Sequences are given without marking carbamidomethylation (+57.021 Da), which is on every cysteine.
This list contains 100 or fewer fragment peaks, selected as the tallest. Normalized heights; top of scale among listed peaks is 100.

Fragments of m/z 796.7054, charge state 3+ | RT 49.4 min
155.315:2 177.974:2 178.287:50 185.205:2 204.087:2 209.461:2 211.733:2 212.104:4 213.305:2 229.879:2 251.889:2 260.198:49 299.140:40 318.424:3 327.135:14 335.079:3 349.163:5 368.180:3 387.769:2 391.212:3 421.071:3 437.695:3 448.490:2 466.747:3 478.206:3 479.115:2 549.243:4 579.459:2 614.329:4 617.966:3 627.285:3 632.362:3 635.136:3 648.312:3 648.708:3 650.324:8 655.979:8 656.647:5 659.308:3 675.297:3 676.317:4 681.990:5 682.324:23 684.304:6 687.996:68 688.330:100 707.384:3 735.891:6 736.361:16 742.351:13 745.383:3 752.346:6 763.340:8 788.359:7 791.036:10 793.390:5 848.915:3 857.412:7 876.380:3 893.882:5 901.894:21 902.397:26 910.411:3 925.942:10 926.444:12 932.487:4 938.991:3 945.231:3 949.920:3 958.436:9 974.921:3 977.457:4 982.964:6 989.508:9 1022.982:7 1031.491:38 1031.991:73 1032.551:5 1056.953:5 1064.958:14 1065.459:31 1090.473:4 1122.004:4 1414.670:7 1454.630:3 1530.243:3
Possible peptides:
#1 YYPNHEAVDFYGHYKEDIK - near certain
Modifications: none
Calculated mass: 2387.0859 Da
Error: +3.6 ppm
Explained intensity: 62%
Taxon: Escherichia coli
Neutral mass: 2387.094 Da
Peak identities: 688.330: y17³⁺ iso1; 1031.991: y17²⁺ iso1; 687.996: y17³⁺; 260.198: y2; 299.140: a2; 1031.491: y17²⁺; 1065.459: b17²⁺ iso1; 1064.958: b17²⁺; 327.135: b2; 742.351: y18³⁺; 926.444: y15²⁺ iso1; 791.036: precursor-NH3³⁺; 925.942: y15²⁺; 989.508: y8; 650.324: y10²⁺; 857.412: y14²⁺; 1414.670: y11; 1022.982: y17-NH3²⁺; 982.964: y16²⁺; 349.163: int. PNH; 932.487: y7; 549.243: int. PNHEA; 632.362: y5; 466.747: y7²⁺; 648.312: int. PNHEAV; 675.297: b5; 478.206: int. PNHE

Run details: The analysed material came from Escherichia coli. The sample: fraction: peptide SEC fraction 11. The digest was prepared with trypsin. Fragmentation: HCD; instrument: Orbitrap Fusion Lumos.